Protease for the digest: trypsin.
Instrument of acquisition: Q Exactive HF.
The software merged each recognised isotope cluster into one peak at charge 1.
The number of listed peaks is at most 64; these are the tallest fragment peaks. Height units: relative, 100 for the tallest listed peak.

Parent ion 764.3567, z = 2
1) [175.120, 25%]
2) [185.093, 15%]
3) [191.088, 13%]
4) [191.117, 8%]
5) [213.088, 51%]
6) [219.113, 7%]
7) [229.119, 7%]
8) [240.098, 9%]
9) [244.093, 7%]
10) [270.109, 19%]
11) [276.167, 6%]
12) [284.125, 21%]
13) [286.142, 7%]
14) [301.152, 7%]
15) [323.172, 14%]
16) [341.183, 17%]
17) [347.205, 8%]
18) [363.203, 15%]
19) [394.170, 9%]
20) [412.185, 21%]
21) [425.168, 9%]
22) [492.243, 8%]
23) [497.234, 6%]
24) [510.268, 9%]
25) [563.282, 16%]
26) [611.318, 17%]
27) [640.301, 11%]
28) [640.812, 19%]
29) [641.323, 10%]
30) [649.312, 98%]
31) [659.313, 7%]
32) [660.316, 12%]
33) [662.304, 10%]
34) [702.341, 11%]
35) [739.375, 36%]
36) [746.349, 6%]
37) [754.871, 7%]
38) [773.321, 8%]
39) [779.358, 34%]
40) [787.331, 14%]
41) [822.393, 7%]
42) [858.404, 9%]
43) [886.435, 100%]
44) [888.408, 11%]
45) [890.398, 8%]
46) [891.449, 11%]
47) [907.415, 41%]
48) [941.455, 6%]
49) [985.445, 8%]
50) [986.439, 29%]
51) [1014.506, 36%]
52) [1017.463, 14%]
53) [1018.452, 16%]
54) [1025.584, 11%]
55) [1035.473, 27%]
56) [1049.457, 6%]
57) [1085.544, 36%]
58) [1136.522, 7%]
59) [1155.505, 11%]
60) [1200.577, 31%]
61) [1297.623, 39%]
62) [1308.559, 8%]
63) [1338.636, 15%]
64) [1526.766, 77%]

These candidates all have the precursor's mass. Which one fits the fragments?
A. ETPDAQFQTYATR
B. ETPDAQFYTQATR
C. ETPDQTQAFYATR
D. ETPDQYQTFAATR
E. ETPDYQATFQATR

Choice A (ETPDAQFQTYATR). Number of matched b and y ions: 13 for A, 10 for B, 9 for C, 7 for D and 7 for E.

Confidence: very strong, 99%
Assigned peaks: y1+ = 175.120, b2-H2O+ = 213.088, y2+ = 276.167, internal-PDA = 284.125, y3+ = 347.205, internal-PDAQ = 412.185, b4-H2O+ = 425.168, y4+ = 510.268, y5+ = 611.318, y11-H2O++ = 640.301, y11++ = 649.312, y6+ = 739.375, y7+ = 886.435, y8+ = 1014.506, b9+ = 1018.452, y9+ = 1085.544, y10+ = 1200.577, y11+ = 1297.623